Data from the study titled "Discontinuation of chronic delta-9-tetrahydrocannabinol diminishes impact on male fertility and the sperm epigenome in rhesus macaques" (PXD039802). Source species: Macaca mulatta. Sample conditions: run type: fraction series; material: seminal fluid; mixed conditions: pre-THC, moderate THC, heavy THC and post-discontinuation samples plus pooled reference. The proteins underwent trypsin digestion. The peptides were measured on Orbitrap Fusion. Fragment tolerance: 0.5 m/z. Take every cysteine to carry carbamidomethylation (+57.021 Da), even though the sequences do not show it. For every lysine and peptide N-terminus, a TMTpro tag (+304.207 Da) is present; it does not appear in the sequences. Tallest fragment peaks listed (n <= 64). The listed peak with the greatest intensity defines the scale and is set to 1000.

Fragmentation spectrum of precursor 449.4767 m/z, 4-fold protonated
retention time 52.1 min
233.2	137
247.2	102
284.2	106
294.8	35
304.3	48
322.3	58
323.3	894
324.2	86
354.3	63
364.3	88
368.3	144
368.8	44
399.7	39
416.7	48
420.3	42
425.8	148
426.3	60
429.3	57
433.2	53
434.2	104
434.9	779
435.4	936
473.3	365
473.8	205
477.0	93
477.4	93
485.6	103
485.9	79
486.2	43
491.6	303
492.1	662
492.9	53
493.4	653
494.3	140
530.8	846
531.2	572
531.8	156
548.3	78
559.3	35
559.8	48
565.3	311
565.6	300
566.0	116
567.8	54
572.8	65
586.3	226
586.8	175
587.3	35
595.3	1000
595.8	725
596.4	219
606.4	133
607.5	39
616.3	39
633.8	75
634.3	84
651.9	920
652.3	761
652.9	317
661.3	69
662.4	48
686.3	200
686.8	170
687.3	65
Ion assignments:
mz,ion
433.2,y3+ +EER
548.3,y4+ +D
661.3,y5+ +L
399.7,y6++ +H
473.3,y7++ +F
530.8,y8++ +D
595.3,y9++ +E
651.9,y10++ +L
434.9,y10+++
493.4,b2+ +TS
606.4,b3+ +L
567.8,b7++
494.3,b2+ isotope
607.5,b3+ isotope
Best hit: TSLEDFHLDEER - 0.99
Modified residues: only the fixed ones
Formula: C71[13C]7H120N18[15N]2O28
Precursor mass error: +1.1 ppm
Backbone bonds with an ion: 8 of 11
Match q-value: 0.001
Residues whose order the peaks leave open: T1-S2, E10-R12